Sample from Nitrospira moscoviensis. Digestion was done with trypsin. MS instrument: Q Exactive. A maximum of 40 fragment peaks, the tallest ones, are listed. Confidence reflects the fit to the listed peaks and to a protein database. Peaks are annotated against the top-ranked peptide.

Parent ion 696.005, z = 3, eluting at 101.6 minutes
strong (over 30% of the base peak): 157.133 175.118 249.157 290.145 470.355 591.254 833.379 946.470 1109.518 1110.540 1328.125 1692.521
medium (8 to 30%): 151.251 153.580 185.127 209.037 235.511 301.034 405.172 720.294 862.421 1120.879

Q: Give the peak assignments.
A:
175.118 y1 +R
290.145 y2 +D
405.172 y3 +D
591.254 y4 +W
720.294 y5 +E
833.379 y6 +L
946.470 y7 +L
1109.518 y8 +Y
185.127 b2 +AL
157.133 a2

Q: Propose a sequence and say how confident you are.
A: ALYNETSVVYLLEWDDR (0.99)

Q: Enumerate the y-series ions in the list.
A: y1, y2, y3, y4, y5, y6, y7 and y8.

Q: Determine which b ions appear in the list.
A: b2.